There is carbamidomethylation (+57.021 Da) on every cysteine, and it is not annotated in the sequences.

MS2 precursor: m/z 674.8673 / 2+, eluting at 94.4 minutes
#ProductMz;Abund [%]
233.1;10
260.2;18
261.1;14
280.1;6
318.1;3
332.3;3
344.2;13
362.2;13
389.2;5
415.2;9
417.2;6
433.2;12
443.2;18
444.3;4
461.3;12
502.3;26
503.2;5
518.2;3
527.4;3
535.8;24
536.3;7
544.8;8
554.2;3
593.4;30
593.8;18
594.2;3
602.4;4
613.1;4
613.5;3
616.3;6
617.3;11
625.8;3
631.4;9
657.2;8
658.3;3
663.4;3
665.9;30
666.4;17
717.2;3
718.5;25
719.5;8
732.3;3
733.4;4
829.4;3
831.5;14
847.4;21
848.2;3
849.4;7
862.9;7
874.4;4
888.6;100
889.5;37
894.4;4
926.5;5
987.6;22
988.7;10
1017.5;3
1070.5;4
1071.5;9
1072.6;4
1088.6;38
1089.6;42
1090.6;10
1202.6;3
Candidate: YPTVGLTDLELK, 0.99
Mods: none; Chemical formula: C62H101N13O20; Theoretical neutral mass: 1347.7286 Da; Precursor mass error: -6.3 ppm; Matched intensity: 79%; Cleavages seen: 11 of 11; Protein match: cAMP-dependent protein kinase (AB1Y20_013958, A0AB34IF42); Taxon: Prymnesium parvum; Measured neutral mass: 1347.720 Da; Order not shown by the fragments: none
What each peak is:
- y8, 888.6
- b10, 1089.6
- y10, 1088.6
- y8 isotope, 889.5
- y11^2, 593.4
- precursor-H2O^2, 665.9
- y4, 502.3
- y6, 718.5
- y10-H2O^2, 535.8
- y9, 987.6
- b8, 847.4
- y2, 260.2
- b4-H2O, 443.2
- b2, 261.1
- y7, 831.5
- b3-H2O, 344.2
- b3, 362.2
- a4, 433.2
- b4, 461.3
- y5, 617.3
- a2, 233.1
- y9 isotope, 988.7
- b10 isotope, 1090.6
- b6, 631.4
- b10-H2O, 1071.5
- y10^2, 544.8
- y6 isotope, 719.5
- y4 isotope, 503.2
- y3, 389.2
- b10-H2O isotope, 1072.6
- b5, 518.2
- b8-H2O, 829.4
- b11, 1202.6

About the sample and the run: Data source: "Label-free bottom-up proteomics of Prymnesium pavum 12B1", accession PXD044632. The sample was prepared from Prymnesium parvum. Sample conditions: strain: 12B1; material: lyophilized cell pellet; extract: tryptic peptides (urea/SDS lysate). The proteins had been digested by trypsin. Spectra from Orbitrap Fusion, fragmentation method CID. Fragment tolerance: 0.5 m/z.